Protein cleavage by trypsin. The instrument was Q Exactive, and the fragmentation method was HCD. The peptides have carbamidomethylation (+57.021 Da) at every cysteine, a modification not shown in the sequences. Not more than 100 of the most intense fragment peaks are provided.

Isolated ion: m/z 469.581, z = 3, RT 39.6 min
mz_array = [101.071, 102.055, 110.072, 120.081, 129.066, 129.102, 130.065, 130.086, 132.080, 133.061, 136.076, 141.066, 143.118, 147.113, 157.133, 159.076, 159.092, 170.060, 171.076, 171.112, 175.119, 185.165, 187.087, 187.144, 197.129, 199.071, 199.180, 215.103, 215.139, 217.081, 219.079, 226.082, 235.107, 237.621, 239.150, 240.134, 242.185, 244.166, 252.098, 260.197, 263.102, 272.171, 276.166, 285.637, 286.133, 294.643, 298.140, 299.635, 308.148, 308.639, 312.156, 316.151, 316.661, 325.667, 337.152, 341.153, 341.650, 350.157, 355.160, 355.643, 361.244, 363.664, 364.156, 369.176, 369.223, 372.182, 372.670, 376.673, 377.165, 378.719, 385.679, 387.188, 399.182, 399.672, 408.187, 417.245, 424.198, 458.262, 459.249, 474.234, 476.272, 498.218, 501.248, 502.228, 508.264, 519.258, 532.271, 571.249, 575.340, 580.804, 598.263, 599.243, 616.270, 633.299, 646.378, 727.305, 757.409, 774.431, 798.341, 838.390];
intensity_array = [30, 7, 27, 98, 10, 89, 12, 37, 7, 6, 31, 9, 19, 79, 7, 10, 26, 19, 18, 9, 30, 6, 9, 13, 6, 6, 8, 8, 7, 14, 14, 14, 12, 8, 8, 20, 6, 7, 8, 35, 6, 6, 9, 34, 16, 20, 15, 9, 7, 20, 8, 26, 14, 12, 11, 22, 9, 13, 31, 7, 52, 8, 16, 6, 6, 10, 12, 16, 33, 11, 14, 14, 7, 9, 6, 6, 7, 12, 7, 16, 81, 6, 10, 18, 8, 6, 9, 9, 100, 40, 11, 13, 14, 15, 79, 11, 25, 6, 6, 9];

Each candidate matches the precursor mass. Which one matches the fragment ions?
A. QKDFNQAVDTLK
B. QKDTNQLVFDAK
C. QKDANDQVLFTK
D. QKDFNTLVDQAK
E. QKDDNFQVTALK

Answer: A
For the b and y ions, the match counts are 9 for A, 2 for B, 2 for C, 5 for D and 3 for E.

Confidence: very strong, 99%
Fragment ions: a1 = 101.07, b2-18^2+ = 120.08, y1-18 = 129.10, y1-17 = 130.09, AV-28 internal = 143.12, y1 = 147.11, AV internal = 171.11, TL-28 internal = 187.14, TL-18 internal = 197.13, DT-18 internal = 199.07, VD internal = 215.10, TL internal = 215.14, DT internal = 217.08, DF-28 internal = 235.11, b2-18 = 239.15, b2-17 = 240.13, y2-18 = 242.19, y2 = 260.20, DF internal = 263.10, VDT-18 internal = 298.14, b5-18^2+ = 308.15, b5-17^2+ = 308.64, VDT internal = 316.15, b3-17 = 355.16, y3 = 361.24, b6-17^2+ = 372.67, y7-18^2+ = 378.72, AVDT internal = 387.19, b7-17^2+ = 408.19, y4-18 = 458.26, y4-17 = 459.25, y4 = 476.27, b4-18 = 501.25, b4-17 = 502.23, b4 = 519.26, y5 = 575.34, b5-17 = 616.27, b5 = 633.30, y6 = 646.38, y7-17 = 757.41, y7 = 774.43